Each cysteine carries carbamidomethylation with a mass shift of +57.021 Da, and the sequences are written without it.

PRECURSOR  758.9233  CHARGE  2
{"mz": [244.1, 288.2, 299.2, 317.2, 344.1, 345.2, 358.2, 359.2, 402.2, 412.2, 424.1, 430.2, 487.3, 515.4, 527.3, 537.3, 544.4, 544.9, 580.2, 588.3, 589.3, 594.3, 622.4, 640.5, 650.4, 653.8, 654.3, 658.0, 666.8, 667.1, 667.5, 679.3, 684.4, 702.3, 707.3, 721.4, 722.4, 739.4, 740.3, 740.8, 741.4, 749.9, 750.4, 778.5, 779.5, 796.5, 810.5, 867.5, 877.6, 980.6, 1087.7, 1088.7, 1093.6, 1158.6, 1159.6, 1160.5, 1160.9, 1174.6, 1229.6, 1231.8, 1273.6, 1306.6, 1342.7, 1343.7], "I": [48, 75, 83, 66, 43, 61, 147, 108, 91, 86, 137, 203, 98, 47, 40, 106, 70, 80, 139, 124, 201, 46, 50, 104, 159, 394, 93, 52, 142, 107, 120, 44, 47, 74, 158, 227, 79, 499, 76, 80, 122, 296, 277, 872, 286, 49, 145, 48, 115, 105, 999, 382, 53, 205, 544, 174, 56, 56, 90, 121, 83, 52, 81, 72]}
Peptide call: AITGSPLVGAYQAIR
Confidence: 99%
PTMs: none; Calculated monoisotopic mass: 1515.8409 Da; Mass error: -5.9 ppm; Bond coverage: 13 of 14; Protein: Receptor ligand binding region domain-containing protein (AB1Y20_016052, A0AB34JYF9); Precursor neutral mass: 1515.832 Da
Matched peaks: 288.2 -> y2 | 402.2 -> a5 | 412.2 -> b5-H2O | 430.2 -> b5 | 487.3 -> y4 | 527.3 -> b6 | 544.4 -> y10++ | 622.4 -> b7-H2O | 640.5 -> b7 | 650.4 -> y5 | 658.0 -> y13-H2O++ | 667.1 -> y13++ | 721.4 -> y6 | 739.4 -> b8 | 740.3 -> b8 isotope | 749.9 -> precursor-H2O++ | 778.5 -> y7 | 779.5 -> y7 isotope | 796.5 -> b9 | 867.5 -> b10 | 877.6 -> y8 | 1087.7 -> y10 | 1088.7 -> y10 isotope | 1158.6 -> b12 | 1174.6 -> y11 | 1229.6 -> b13 | 1231.8 -> y12 | 1342.7 -> b14 | 1343.7 -> b14 isotope

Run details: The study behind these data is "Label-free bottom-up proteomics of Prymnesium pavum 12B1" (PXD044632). Species of origin: Prymnesium parvum. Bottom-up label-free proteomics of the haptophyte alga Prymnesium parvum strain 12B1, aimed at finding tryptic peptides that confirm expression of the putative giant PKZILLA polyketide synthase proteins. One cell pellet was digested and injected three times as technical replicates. Conditions of this sample: strain: 12B1; material: lyophilized cell pellet; extract: tryptic peptides (urea/SDS lysate). The digesting enzyme was trypsin. MS/MS on Orbitrap Fusion, fragmentation by CID. MS2 resolution: low (0.5 m/z tolerance).